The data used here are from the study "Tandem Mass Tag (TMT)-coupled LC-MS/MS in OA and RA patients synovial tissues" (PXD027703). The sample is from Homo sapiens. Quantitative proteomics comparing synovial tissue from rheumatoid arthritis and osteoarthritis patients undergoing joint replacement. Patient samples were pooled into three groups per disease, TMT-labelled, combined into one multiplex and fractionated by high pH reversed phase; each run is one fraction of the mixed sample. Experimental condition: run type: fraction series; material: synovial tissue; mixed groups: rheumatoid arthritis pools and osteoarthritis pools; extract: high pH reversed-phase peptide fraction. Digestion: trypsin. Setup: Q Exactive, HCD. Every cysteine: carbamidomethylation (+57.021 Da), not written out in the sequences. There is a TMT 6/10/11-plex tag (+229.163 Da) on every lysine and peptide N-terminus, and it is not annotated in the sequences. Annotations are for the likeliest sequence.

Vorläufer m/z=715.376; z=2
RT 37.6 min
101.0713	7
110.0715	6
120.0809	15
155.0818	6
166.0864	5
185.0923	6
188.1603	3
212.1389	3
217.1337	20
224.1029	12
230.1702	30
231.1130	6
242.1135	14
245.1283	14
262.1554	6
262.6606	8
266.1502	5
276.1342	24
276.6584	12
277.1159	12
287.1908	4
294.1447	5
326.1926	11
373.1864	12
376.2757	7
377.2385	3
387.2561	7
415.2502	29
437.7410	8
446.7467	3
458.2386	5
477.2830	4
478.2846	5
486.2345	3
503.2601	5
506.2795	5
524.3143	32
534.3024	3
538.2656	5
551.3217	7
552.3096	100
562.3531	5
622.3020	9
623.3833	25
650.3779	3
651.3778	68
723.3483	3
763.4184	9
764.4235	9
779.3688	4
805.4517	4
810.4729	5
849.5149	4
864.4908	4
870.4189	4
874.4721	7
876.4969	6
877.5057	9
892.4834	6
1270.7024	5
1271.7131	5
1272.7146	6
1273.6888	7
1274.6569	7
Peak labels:
166.0864: y1
294.1447: y2
538.2656: y4
779.3688: y7
287.1908: b1
415.2502: b2
552.3096: b3
651.3778: b4
805.4517: b6
892.4834: b7
446.7467: b7++
276.1342: y2-H2O
277.1159: y2-NH3
534.3024: b3-H2O
874.4721: b7-H2O
437.7410: b7-H2O++
387.2561: a2
524.3143: a3
623.3833: a4
864.4908: a7
155.0818: internal-PG
185.0923: internal-SP
217.1337: internal-PF-CO
224.1029: internal-PGS-H2O
242.1135: internal-PGS
245.1283: internal-PF
373.1864: internal-PFQ
486.2345: internal-PGSPF
101.0713: imm. Q
110.0715: imm. H
120.0809: imm. F
230.1702: intact tag
Suggested sequence: GQHVPGSPFQF
ID confidence: 99%
Mods: only the fixed ones
Elemental formula: C64[13C]4H97N16[15N]O17
Matched intensity: 72%
Bonds covered: 8 of 10